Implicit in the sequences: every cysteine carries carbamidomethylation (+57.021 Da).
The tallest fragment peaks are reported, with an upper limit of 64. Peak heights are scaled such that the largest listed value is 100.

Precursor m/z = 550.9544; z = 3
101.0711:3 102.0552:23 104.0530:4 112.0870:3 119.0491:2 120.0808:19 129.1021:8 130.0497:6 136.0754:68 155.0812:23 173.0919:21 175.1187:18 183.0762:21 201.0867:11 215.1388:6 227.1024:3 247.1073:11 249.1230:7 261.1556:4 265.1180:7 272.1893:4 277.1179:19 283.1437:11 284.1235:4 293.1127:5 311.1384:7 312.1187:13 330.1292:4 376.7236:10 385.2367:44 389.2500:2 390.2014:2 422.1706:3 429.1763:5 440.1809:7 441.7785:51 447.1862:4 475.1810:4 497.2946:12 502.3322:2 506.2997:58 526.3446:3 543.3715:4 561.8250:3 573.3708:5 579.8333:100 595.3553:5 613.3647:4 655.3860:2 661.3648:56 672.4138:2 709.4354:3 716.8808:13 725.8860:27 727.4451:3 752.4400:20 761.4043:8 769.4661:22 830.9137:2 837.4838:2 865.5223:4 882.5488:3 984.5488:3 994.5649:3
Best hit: EAEYFELPELVRR, firm
Modifications: none
Molecular formula: C75H115N19O23
Calculated monoisotopic mass: 1649.8413 Da
Error: +0.0 ppm
Bonds covered: 10 of 12
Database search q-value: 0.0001
Protein: BTB/POZ domain-containing protein KCTD12 (KCTD12, Q96CX2)
Protein positions: 116-128
Residues the ladder does not order: L10-R12
Peak identities:
101.0711 3 none
102.0552 23 a1
104.0530 4 none
112.0870 3 R-NH3 immonium
119.0491 2 none
120.0808 19 F immonium
129.1021 8 none
130.0497 6 none
136.0754 68 Y immonium
155.0812 23 none
173.0919 21 a2
175.1187 18 y1
183.0762 21 b2-H2O
201.0867 11 b2
215.1388 6 none
227.1024 3 internal PE
247.1073 11 none
249.1230 7 internal FE-CO
261.1556 4 none
265.1180 7 internal EY-CO
272.1893 4 y4++
277.1179 19 internal FE
283.1437 11 internal YF-CO
284.1235 4 none
293.1127 5 internal EY
311.1384 7 internal YF
312.1187 13 b3-H2O
330.1292 4 b3
376.7236 10 y6-NH3++
385.2367 44 y6++
389.2500 2 none
390.2014 2 internal FEL
422.1706 3 internal EYF-H2O
429.1763 5 none
440.1809 7 internal EYF
441.7785 51 y7++
447.1862 4 none
475.1810 4 b4-H2O
497.2946 12 y8-H2O++
502.3322 2 none
506.2997 58 y8++
526.3446 3 y4-NH3
543.3715 4 y4
561.8250 3 none
573.3708 5 none
579.8333 100 y9++
595.3553 5 internal PELVR
613.3647 4 none
655.3860 2 y5-NH3
661.3648 56 y10++
672.4138 2 y5
709.4354 3 none
716.8808 13 y11-H2O++
725.8860 27 y11++
727.4451 3 none
752.4400 20 y6-NH3
761.4043 8 y12++
769.4661 22 y6
830.9137 2 none
837.4838 2 none
865.5223 4 y7-NH3
882.5488 3 y7
984.5488 3 none
994.5649 3 y8-NH3

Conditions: Material from Homo sapiens was analysed. Experimental condition: material: right atrium biopsy; clinical group: mitral valve regurgitation; fraction: 4. Protein digestion was performed with trypsin. Acquisition details: instrument Q Exactive, fragmentation HCD.